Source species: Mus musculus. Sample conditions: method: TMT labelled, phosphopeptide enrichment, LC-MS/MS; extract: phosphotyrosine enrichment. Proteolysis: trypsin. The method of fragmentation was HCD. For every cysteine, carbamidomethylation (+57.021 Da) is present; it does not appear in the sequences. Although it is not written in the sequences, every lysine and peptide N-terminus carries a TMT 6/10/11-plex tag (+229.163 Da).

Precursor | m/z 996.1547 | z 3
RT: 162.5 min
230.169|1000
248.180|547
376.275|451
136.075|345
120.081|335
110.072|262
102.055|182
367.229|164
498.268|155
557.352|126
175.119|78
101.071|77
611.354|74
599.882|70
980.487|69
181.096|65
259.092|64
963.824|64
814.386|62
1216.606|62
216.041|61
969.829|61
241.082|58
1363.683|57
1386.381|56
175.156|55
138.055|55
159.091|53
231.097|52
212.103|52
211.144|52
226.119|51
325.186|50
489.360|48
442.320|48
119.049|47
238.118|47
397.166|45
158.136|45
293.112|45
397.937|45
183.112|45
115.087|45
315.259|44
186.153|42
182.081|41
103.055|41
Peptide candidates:
* HMLGEDDYTRPPEPVY[+79.9663]STVNK	fairly high
PTMs: phosphorylation on Y16; Theoretical neutral mass: 2985.4349 Da; Precursor mass error: +2.5 ppm; Share of listed intensity explained: 51%; Protein match: Disks large homolog 2 (Dlg2, Q91XM9); Location: 333-353; Taxon: Mus musculus; Observed mass: 2985.442 Da; Order taken from the database: G4-D7, Y8-E13, P14-N20
Fragment assignments: 102.055 (immonium E) | 110.072 (immonium H) | 136.075 (immonium Y) | 216.041 (immonium Y(ph)) | 230.169 (tag ion) | 367.229 (b1) | 376.275 (y1) | 498.268 (b2) | 611.354 (b3) | 980.487 (y14^2+) | 1216.606 (y8)